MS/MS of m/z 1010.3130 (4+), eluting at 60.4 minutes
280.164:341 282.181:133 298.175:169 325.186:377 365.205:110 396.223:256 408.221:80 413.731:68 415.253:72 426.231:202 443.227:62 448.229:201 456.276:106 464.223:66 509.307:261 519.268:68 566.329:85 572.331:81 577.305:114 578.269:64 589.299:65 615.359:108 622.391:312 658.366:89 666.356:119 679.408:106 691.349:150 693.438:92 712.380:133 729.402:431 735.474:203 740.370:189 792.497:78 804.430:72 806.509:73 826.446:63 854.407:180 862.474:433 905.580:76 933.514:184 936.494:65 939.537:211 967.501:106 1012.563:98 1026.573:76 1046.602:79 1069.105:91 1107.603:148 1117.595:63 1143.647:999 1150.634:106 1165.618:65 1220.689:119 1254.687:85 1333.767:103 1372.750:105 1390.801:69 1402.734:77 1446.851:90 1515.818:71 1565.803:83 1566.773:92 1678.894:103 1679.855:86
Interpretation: AVPVQALLLN[Deamidated]QELLLNPTHQIYPVTQPLAPVHNPISV (confidence 0.40); else AVPVQALLLNQ[Deamidated]ELLLNPTHQIYPVTQPLAPVHNPISV (confidence 0.30); else AVPVQALLLNQELLLN[Deamidated]PTHQIYPVTQPLAPVHNPISV (confidence 0.10); else AVPVQALLLNQELLLNPTHQ[Deamidated]IYPVTQPLAPVHNPISV (confidence 0.05)
Taxon: Homo sapiens; Neutral mass: 4037.223 Da
What each peak is for the leading candidate: 1143.647 -> y11 | 862.474 -> y8 | 325.186 -> int. PVQ | 280.164 -> int. PVT-H2O | 622.391 -> int. PVQALL | 509.307 -> int. PVQAL | 396.223 -> int. PVQA | 426.231 -> int. LNPT | 448.229 -> int. PVHN | 740.370 -> int. PTHQIY | 933.514 -> y9 | 298.175 -> int. PVT | 282.181 -> int. PLA | 666.356 -> y6 | 577.305 -> int. PTHQI | 615.359 -> int. PLAPVH | 679.408 -> b7 | 1372.750 -> y13 | 1333.767 -> b24++ | 658.366 -> int. PVHNPI | 566.329 -> b6 | 1254.687 -> y12-NH3 | 572.331 -> y11++ | 1046.602 -> y10 | 792.497 -> b8 | 905.580 -> b9 | 415.253 -> y4 | 1390.801 -> b13 | 464.223 -> int. PTHQ

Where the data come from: The sample was obtained from Homo sapiens. Fragmentation type: HCD.